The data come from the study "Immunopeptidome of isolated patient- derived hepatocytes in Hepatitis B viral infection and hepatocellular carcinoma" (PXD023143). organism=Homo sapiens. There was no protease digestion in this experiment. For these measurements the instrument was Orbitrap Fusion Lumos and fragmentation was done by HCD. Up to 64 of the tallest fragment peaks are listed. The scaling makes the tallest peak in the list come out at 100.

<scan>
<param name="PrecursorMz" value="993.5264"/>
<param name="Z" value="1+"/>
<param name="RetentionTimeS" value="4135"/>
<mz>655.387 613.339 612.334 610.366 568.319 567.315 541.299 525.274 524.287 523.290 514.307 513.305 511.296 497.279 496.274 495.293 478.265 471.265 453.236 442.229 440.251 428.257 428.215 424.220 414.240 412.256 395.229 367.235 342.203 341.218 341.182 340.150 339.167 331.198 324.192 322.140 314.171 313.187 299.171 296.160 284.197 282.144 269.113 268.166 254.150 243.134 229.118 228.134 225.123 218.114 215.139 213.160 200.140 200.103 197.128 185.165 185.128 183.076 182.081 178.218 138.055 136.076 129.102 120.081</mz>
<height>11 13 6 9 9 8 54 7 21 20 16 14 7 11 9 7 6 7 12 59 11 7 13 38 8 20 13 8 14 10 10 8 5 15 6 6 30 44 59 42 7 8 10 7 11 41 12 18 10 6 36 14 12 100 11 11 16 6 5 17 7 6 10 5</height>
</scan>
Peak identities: 182.081 (y1) | 269.113 (y2) | 340.150 (y3) | 453.236 (y4) | 243.134 (b2) | 314.171 (b3) | 442.229 (b4) | 541.299 (b5) | 322.140 (y3-18) | 424.220 (b4-18) | 523.290 (b5-18) | 215.139 (a2) | 513.305 (a5) | 284.197 (int VIA) | 299.171 (int AQV) | 313.187 (int IAQ) | 341.218 (int QVI) | 412.256 (int IAQV) | 136.076 (imm(Y))
Peptide call: EIAQVIASY
P(correct): 99%
Not ruled out: -
Precursor mass error: +1.3 ppm; Matched intensity: 45%; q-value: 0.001; Protein: Intersectin-1 (ITSN1, Q15811); Protein positions: 1077-1085; Order taken from the database: E1-I2